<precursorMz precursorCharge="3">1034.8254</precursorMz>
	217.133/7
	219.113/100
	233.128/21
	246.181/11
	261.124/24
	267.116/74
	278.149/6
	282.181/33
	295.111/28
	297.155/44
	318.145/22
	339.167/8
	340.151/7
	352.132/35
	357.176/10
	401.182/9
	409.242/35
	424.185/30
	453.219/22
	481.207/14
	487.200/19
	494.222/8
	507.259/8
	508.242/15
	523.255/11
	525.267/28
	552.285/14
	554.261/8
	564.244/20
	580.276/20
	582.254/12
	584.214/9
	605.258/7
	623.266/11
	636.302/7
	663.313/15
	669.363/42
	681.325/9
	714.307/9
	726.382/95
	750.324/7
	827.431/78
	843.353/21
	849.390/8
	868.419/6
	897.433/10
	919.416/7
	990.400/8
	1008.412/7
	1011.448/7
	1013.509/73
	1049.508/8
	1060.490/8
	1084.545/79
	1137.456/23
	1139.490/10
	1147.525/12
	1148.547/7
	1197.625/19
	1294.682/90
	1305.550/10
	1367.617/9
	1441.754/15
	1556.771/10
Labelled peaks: y_6 726.382, y_11 1294.682, y_9 1084.545, y_7 827.431, a_2 267.116, y_8 1013.509, internal PAQ 297.155, y_5 669.363, b_3 352.132, y_3 409.242, internal PIA 282.181, internal PYY 424.185, b_2 295.111, internal PAQLD 525.267, internal PY 261.124, b_9 1137.456, internal GPY 318.145, internal PY-CO 233.128, y_10 1197.625, y_12 1441.754, internal GPYY 481.207, y_2 246.181, internal PYYV 523.255, b_11 1305.550, internal QLD 357.176, y_13 1556.771, b_5-H2O 584.214, b_8-H2O 990.400, y_8^2 507.259, internal SYKD 494.222, b_8 1008.412
Potential peptides:
1. YMGYSYKDEPAQLDFPIAWTGPYYVK - 99%
Modified residues: none
Chemical formula: C149H204N30O41S
Mass error: +0.7 ppm
Share of listed intensity explained: 69%
Backbone bonds with an ion: 16 of 25
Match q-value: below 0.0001
From protein: Cell wall-associated protease (wprA, A0A0B6AKP5)
Organism: Priestia megaterium
Measured neutral mass: 3101.454 Da
Residues the ladder does not order: Y1-M2, Y4-D8, P10-A11, Q12-L13, P22-Y23, V25-K26

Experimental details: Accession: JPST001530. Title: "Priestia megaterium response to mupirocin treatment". The biological source of the sample is Priestia megaterium NBRC 15308 = ATCC 14581. Digestion: trypsin. Instrument of acquisition: Q Exactive.